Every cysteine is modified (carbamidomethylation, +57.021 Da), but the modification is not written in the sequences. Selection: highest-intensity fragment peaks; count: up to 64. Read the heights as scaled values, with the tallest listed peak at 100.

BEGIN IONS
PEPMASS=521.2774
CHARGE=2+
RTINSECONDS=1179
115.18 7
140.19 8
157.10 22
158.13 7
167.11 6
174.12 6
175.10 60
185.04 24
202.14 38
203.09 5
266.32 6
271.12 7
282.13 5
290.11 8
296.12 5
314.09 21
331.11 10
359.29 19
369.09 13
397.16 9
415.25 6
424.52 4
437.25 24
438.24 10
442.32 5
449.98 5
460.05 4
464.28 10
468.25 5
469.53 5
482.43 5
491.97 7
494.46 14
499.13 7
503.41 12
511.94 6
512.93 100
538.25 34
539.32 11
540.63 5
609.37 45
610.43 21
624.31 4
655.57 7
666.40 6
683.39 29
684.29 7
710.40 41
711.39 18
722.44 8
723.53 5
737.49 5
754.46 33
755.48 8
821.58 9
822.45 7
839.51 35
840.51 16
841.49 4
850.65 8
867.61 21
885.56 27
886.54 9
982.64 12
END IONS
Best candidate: RYYAEAIR
ID confidence: 98%
Modifications: none | Chemical formula: C47H72N14O13 | Calculated monoisotopic mass: 1040.5403 Da | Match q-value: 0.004 | Protein's organism: Methylorubrum extorquens | Observed mass: 1040.540 Da | Order taken from the database: Y3-E5
Peaks accounted for: 175.10 = y1, 359.29 = y3, 722.44 = y6, 885.56 = y7, 683.39 = b5, 754.46 = b6, 867.61 = b7, 157.10 = y1-18, 666.40 = b5-17, 737.49 = b6-17, 684.29 = b5 isotope, 755.48 = b6 isotope, 886.54 = y7 isotope

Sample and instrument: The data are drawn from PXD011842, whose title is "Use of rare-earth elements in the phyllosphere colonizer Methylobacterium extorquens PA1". Sample organism: Methylorubrum extorquens PA1. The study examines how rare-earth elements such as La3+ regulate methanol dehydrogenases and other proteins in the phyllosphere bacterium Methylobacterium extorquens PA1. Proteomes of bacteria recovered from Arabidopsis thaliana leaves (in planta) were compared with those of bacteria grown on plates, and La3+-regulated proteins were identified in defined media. Sample details: strain: PA1; material: bacterial cells. Cleaved with trypsin. The instrument was Orbitrap Fusion, and the fragmentation method was HCD. Expect fragment mass errors of up to 0.5 m/z.